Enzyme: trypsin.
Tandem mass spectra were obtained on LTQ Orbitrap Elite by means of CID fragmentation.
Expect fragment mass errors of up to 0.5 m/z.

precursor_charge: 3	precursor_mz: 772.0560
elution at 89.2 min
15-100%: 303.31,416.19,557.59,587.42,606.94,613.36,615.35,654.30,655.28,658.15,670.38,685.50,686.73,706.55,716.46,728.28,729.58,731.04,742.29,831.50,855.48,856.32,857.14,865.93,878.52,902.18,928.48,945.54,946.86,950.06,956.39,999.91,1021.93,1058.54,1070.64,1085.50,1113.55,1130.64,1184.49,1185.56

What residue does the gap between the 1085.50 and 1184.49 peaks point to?
The gap amounts to 98.99; the matching residue is valine (V) at residue mass 99.07.

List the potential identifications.
LGELEAELTEVNANDEK(carb)LQR [90%]

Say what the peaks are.
303.31 -> y2 | 416.19 -> y3 | 587.42 -> y4 | 613.36 -> b6 | 615.35 -> y10^2 | 685.50 -> b13^2 | 716.46 -> y5 | 742.29 -> b7 or b14^2 | 831.50 -> y6 | 855.48 -> b8 | 945.54 -> y7 | 950.06 -> b17^2 | 956.39 -> b9 | 1070.64 -> b19^2 | 1085.50 -> b10 | 1130.64 -> y9 | 1184.49 -> b11 | 1185.56 -> b11 iso1